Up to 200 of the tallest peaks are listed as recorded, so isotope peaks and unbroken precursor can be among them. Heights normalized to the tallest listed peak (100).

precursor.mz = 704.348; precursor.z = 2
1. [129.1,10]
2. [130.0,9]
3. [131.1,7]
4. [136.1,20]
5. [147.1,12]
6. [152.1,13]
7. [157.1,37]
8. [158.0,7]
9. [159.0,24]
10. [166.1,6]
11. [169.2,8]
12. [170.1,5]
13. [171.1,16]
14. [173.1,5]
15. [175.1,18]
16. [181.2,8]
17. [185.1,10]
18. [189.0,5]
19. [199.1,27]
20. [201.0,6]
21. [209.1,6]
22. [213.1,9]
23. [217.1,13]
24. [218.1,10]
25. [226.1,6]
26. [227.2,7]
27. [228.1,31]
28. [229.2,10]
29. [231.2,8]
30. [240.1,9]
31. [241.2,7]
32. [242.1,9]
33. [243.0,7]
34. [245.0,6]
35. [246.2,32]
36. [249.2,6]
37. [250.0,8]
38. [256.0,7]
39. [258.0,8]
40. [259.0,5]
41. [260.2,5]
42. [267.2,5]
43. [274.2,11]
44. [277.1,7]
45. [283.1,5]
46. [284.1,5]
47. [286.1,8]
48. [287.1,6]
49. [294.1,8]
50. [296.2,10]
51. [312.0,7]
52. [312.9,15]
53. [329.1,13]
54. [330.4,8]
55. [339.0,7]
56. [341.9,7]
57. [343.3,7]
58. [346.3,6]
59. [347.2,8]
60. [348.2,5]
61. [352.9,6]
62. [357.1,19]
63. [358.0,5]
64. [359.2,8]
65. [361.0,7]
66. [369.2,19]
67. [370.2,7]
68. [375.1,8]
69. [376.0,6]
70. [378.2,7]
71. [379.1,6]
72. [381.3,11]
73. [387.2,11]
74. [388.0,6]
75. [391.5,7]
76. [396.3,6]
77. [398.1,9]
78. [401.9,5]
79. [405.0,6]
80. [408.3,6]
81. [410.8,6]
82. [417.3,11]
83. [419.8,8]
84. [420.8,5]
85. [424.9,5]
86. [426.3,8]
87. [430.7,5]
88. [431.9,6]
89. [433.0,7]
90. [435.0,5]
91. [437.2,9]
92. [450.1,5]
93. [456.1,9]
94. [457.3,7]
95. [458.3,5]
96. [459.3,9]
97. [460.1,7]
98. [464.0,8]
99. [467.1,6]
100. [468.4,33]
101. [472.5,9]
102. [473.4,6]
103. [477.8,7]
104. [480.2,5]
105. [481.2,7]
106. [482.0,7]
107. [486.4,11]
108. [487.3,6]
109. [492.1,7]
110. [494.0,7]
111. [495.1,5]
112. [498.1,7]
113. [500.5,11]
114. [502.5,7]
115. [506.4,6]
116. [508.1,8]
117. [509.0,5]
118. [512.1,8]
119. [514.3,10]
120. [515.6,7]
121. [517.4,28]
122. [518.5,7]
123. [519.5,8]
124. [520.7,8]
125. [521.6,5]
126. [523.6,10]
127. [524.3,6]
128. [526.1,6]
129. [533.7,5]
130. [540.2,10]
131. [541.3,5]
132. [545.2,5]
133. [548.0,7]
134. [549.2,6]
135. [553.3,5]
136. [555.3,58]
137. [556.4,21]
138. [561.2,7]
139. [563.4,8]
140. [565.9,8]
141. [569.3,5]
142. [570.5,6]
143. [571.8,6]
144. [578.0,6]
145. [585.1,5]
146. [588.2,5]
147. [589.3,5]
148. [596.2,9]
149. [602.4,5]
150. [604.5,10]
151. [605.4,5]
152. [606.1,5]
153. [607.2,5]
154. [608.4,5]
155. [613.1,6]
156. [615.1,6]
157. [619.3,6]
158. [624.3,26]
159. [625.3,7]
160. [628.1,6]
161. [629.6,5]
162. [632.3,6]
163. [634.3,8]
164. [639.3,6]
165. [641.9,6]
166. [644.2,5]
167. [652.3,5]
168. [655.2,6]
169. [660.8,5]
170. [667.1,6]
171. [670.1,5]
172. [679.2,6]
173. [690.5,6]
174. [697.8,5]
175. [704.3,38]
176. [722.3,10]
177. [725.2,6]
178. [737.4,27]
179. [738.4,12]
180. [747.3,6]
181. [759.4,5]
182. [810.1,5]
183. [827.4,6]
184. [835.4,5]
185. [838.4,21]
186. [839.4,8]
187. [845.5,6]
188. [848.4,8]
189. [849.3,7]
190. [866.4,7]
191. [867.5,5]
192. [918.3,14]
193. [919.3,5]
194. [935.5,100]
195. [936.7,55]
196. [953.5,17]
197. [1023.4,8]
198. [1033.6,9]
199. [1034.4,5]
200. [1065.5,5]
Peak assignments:
ion	m/z
y1-H2O	157.1
b2	159.0
y1	175.1
b3-H2O	228.1
b3	246.2
y2	274.2
a4	347.2
b4-H2O	357.1
b4-H2O M+1	358.0
y3-H2O or y7-H3PO4++	369.2
b4	375.1
y3	387.2
y9-H3PO4++	468.4
y9++	517.4
y5	555.3
y5 M+1	556.4
y6-H3PO4	624.3
y6-H3PO4 M+1	625.3
y6	722.3
y7-H3PO4	737.4
y7-H3PO4 M+1	738.4
y8-H3PO4	838.4
y8-H3PO4 M+1	839.4
y9-H3PO4	935.5
y9	1033.6
Plausible peptides:
* TGSEPTLS(+79.97)PALVR (prob. 99%)
Elemental formula: C57H99N16O23P
Monoisotopic mass: 1406.6807 Da
Intensity explained: 30%
Backbone bonds with an ion: 8 of 12
Protein: Breast cancer anti-estrogen resistance protein 3 homolog (Bcar3, Q9QZK2)
Position in protein: 363-375
Neutral mass: 1406.681 Da

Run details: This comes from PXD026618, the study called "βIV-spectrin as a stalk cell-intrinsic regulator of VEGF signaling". The biological material was derived from Mus musculus. Sample conditions: material: endothelial cells; extract: phosphopeptide enrichment, Fe-NTA. Instrument of acquisition: Orbitrap Fusion Lumos. The fragment scans are low resolution (about ±0.5 m/z).